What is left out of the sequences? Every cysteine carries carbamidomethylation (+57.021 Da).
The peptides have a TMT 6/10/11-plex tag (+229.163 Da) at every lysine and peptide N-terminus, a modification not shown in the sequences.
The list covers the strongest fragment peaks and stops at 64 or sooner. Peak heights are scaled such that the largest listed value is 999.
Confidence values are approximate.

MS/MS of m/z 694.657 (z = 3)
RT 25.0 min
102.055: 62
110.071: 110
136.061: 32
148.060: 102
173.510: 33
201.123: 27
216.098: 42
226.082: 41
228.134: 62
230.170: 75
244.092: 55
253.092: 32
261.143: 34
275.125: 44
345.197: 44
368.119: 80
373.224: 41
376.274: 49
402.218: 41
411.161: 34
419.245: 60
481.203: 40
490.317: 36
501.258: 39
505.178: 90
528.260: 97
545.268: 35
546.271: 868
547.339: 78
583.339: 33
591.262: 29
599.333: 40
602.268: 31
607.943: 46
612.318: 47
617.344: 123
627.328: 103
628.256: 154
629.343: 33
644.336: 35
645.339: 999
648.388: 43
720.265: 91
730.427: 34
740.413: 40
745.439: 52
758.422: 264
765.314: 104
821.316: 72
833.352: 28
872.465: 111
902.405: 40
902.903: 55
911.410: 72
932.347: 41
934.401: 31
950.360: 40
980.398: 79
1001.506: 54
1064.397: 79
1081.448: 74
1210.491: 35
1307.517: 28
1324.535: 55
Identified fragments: none
Sequence: unknown

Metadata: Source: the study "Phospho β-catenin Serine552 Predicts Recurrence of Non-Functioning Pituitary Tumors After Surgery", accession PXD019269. The sample is from Homo sapiens. Sample conditions: material: pituitary tumour tissue; clinical group: non-functioning pituitary tumour; extract: TiO2 phosphopeptide enrichment; tmt channels: non-invasive/non-recurrent (126), invasive (127, 129), recurrent (130); fraction: bRPLC fraction 12. Proteins were digested with trypsin. Instrument: LTQ Orbitrap, HCD.